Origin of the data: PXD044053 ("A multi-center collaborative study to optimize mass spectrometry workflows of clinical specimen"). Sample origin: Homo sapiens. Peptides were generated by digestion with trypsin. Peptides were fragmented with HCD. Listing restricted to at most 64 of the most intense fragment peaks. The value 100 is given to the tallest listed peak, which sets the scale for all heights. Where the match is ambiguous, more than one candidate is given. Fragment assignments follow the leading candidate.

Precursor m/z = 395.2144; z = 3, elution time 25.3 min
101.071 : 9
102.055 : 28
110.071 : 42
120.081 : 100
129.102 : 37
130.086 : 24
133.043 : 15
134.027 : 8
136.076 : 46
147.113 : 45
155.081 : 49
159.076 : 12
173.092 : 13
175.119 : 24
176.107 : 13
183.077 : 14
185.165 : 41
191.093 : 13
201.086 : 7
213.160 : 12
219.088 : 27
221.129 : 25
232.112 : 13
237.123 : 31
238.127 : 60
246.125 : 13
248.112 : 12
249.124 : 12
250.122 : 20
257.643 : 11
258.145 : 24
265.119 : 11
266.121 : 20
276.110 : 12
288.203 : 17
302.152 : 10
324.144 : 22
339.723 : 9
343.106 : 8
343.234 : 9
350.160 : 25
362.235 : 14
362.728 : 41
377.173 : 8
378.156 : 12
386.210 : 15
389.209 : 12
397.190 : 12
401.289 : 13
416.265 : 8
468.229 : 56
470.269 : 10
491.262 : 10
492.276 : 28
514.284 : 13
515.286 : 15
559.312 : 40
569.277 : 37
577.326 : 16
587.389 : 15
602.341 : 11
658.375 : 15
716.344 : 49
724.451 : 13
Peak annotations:
- 175.119: y1+
- 288.203: y2+
- 401.289: y3+
- 587.389: y4+
- 724.451: y5+
- 362.728: y5++
- 492.276: y7++
- 201.086: b2+
- 183.077: b2-H2O+
- 343.106: b3-H2O+
- 102.055: a1+
- 173.092: a2+
- 389.209: p-H2O+++
- 110.071: H immonium
- 133.043: C(cam) immonium
ID: EAC(cam)VHK(cm)ILR
Match probability: 0.75